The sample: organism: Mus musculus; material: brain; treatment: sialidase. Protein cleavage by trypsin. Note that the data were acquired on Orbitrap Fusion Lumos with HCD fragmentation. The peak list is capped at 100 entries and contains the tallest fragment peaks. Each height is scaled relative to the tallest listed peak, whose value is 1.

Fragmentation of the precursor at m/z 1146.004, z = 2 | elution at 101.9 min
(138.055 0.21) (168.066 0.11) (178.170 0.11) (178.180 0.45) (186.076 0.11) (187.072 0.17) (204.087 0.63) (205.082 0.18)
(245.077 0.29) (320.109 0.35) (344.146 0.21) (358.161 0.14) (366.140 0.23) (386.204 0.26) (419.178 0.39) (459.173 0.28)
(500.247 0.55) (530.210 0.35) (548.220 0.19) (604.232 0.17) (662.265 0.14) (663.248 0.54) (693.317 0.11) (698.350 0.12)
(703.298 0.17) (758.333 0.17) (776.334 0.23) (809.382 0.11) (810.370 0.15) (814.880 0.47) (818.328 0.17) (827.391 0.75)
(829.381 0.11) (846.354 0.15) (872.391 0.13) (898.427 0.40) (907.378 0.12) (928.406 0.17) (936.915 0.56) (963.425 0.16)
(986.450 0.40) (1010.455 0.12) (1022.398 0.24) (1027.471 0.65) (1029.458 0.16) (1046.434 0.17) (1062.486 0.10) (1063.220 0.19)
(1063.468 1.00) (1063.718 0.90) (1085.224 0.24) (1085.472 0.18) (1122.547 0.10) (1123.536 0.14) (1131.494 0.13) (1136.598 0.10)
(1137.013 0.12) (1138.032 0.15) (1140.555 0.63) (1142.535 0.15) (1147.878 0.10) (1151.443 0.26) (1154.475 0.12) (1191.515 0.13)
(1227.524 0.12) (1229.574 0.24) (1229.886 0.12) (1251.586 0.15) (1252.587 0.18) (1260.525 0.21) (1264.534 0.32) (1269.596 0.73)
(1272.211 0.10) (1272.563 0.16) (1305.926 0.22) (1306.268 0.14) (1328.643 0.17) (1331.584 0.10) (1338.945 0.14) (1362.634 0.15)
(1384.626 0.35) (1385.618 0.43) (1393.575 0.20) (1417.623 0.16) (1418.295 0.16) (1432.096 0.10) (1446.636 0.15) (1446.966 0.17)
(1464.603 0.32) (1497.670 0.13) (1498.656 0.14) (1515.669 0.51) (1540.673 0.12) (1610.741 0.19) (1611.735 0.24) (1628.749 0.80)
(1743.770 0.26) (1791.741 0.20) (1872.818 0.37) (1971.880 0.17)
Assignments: EVD internal at 344.146 | b4 at 386.204 | b5 at 500.247 | y7 at 662.265 | b7 at 698.350 | b8-H2O at 809.382 | b8-NH3 at 810.370 | b8 at 827.391 | b9 at 898.427 | b10-NH3 at 1010.455 | b10 at 1027.471 | b11-H2O at 1122.547 | b11-NH3 at 1123.536 | prec-H2O^2+ at 1137.013 | b11 at 1140.555 | y11 at 1151.443 | b12-NH3 at 1251.586 | b12-NH3 iso1 at 1252.587 | y12 at 1264.534 | y13 at 1393.575 | y14 at 1464.603 | b15-H2O at 1611.735 | y17 at 1791.741
Likeliest peptide: SLGQNPTEAELQDM[Oxidation]VGEVDADG
Probability correct: 90%
Mods: oxidation on M14
Monoisotopic mass: 2289.9907 Da
Backbone bonds with an ion: 8 of 21
Termini: one end was not made by the enzyme